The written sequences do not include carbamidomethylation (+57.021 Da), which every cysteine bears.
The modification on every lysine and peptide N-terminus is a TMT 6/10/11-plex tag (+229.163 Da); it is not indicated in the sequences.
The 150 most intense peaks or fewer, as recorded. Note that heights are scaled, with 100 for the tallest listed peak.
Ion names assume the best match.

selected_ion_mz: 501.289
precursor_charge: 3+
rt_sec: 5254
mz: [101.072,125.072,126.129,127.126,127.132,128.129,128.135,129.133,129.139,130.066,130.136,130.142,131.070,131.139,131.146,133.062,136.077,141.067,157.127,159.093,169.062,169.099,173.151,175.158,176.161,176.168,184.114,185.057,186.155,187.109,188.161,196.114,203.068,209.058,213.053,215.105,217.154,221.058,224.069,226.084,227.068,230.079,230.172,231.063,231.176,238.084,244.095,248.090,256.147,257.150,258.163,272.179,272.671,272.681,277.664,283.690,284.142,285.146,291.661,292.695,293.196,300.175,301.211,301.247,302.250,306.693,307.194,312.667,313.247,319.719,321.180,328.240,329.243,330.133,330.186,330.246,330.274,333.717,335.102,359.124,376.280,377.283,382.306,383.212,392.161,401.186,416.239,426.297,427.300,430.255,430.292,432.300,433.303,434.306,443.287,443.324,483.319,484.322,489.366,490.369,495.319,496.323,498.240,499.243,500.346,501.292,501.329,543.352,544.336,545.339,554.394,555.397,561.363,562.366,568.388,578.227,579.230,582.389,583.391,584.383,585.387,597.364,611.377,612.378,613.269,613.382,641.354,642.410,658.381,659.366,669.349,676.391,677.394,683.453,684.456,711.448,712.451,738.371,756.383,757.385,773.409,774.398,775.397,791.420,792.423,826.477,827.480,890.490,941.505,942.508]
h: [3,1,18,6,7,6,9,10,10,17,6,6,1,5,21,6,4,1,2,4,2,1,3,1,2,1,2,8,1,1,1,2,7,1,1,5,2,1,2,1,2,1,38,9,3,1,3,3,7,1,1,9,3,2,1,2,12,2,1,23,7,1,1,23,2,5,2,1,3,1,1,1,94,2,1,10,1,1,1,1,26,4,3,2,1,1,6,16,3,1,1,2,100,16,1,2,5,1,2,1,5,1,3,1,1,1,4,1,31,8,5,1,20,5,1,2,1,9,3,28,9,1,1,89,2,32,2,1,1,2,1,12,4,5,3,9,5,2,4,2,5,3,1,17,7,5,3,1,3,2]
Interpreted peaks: 433.303 = y2, 329.243 = b1, 612.378 = b3, 230.172 = tag ion, 613.382 = b3 iso1, 544.336 = y3-NH3, 584.383 = a3, 376.280 = y1, 301.247 = a1, 131.146 = tag reporter, 561.363 = y3, 126.129 = tag reporter, 791.420 = y5, 434.306 = y2 iso1, 426.297 = b2, 284.142 = int. PW, 676.391 = y4, 330.246 = b1 iso1, 129.133 = tag reporter, 129.139 = tag reporter, 231.063 = int. DD, 585.387 = a3 iso1, 128.135 = tag reporter, 711.448 = b4, 545.339 = y3-NH3 iso1, 256.147 = int. PW-CO, 203.068 = int. DD-CO, 792.423 = y5 iso1, 127.132 = tag reporter, 130.142 = tag reporter, 128.129 = tag reporter, 130.136 = tag reporter, 127.126 = tag reporter, 826.477 = b5, 215.105 = int. VD, 683.453 = a4, 131.139 = tag reporter, 562.366 = y3 iso1, 712.451 = b4 iso1, 773.409 = y5-H2O, 159.093 = W immonium, 377.283 = y1 iso1, 677.394 = y4 iso1, 498.240 = int. PWVD, 244.095 = int. DQ, 774.398 = y5-NH3, 827.480 = b5 iso1, 427.300 = b2 iso1, 272.671 = y3-NH3(2+), 101.072 = Q immonium, 684.456 = a4 iso1, 941.505 = b6, 231.176 = tag ion iso1, 302.250 = a1 iso1, 217.154 = y2(2+), 330.133 = int. VDD, 285.146 = int. PW iso1, 383.212 = int. PWV, 942.508 = b6 iso1, 613.269 = int. PWVDD, 659.366 = y4-NH3, 187.109 = int. VD-CO, 330.186 = y4-NH3(2+), 543.352 = y3-H2O, 501.292 = prec(3+), 658.381 = y4-H2O, 775.397 = y5-NH3 iso1, 257.150 = int. PW-CO iso1, 499.243 = int. PWVD iso1, 359.124 = int. DDQ, 401.186 = int. WVD, 890.490 = y6
Assignment: VPWVDDQGK (99%)
PTMs: only the fixed ones; Formula: C63[13C]8H110N14[15N]2O19; Calculated monoisotopic mass: 1500.8342 Da; Share of listed intensity explained: 80%; Backbone bonds with an ion: 8 of 8; Precursor neutral mass: 1500.845 Da

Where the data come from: The analysed material came from Desulfitobacterium hafniense DCB-2. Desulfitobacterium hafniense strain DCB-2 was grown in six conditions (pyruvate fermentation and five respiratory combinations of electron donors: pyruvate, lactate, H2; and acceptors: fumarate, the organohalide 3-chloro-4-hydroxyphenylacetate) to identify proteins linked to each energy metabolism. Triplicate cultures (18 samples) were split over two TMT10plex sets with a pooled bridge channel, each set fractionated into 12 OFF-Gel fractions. The digestion used trypsin. Mass spectrometer: Orbitrap Fusion Lumos. Fragmentation method: HCD.